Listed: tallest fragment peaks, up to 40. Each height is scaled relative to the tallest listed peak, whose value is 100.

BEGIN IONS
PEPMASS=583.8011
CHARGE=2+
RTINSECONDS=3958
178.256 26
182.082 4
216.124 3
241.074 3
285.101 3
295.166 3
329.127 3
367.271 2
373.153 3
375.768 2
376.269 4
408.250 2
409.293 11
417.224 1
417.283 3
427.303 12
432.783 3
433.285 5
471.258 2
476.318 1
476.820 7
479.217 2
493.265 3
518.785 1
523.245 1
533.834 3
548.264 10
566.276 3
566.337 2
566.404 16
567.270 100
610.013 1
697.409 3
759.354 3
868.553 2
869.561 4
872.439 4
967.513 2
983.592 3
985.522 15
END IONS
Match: AVVM[Oxidation]PMNILY
Probability correct: 0.75
Next best: AVASEDSVLLY 0.10
The fragments do not clearly separate these candidates.
Observed mass: 1165.588 Da
Annotation for the first candidate:
182.082 y1
295.166 y2
408.250 y3
759.354 b7
872.439 b8
967.513 b9-H2O
985.522 b9

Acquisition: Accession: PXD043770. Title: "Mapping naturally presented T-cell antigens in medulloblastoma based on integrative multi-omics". Sample source (organism): Homo sapiens. Recorded for this sample: material: brain tumor tissue; clinical group: medulloblastoma; extract: HLA class I immunoprecipitation (W6/32). Prep note: protease digestion skipped. Data were collected with CID fragmentation on Orbitrap Fusion Lumos.